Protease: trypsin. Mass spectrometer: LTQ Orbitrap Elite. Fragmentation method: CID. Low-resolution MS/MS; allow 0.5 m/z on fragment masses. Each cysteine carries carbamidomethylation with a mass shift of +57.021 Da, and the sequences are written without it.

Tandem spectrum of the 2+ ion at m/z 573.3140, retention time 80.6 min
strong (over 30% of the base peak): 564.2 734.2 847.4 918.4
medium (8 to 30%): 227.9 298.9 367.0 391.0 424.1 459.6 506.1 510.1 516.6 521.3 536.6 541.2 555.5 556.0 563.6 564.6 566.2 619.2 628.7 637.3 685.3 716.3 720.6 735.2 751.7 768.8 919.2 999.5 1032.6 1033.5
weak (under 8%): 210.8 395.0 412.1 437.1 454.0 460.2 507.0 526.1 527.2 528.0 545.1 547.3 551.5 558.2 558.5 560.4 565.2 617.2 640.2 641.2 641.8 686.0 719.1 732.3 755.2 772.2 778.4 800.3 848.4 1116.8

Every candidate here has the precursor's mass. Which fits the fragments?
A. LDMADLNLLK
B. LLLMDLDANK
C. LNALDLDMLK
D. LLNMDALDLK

The answer is C, LNALDLDMLK. b and y ions matched: 4 for A, 6 for B, 17 for C and 5 for D.

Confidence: confident, 99%
Ions assigned: b2 at 227.9; b3 at 298.9; y3 at 391.0; b4-NH3 at 395.0; b4 at 412.1; y7 2+ at 424.1; y8 2+ at 459.6; y4 at 506.1; y4 isotope at 507.0; b5-NH3 at 510.1; y9 2+ at 516.6; b5 at 527.2; precursor-H2O 2+ at 564.2; y5 at 619.2; b6 at 640.2; y6 at 734.2; y6 isotope at 735.2; b7 at 755.2; y7 at 847.4; y7 isotope at 848.4; y8 at 918.4; y8 isotope at 919.2; b9 at 999.5